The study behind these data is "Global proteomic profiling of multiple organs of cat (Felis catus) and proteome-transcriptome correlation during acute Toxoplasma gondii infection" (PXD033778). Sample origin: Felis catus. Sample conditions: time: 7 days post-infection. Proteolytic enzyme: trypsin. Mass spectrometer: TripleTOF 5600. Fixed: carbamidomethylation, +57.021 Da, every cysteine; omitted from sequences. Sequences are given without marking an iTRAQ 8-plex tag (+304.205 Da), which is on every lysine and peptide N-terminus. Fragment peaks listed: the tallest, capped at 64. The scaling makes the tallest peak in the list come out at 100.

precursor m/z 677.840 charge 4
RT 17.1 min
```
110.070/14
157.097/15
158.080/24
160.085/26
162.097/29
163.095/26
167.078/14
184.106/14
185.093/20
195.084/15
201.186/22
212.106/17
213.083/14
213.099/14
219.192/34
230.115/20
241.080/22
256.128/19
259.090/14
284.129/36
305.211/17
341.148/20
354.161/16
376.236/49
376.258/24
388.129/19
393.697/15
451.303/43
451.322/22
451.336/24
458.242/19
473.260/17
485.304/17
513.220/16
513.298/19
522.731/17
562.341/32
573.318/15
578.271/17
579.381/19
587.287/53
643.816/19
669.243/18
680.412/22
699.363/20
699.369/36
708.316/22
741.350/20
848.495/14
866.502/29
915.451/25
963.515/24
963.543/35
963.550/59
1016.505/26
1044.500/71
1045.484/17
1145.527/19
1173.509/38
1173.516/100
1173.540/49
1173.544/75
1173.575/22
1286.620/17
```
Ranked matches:
1. AHGESEEEIETQTPGETQK	99%
PTMs: only the fixed ones | Theoretical neutral mass: 2707.3398 Da | Bonds covered: 10 of 18 | Protein's organism: Felis catus | Observed mass: 2707.331 Da | Order taken from the database: H2-E4, S5-E6, E10-T13, G15-T17
Fragment ions: imm H 110.070, b1 376.258, y1 451.322, y2-17 562.341, b8-18^2+ 578.271, y2 579.381, b9^2+ 643.816, b4 699.369, y5-18 848.495, y5 866.502, b6 915.451, y6 963.543, a7 1016.505, b7 1044.500, b8 1173.540, b9 1286.620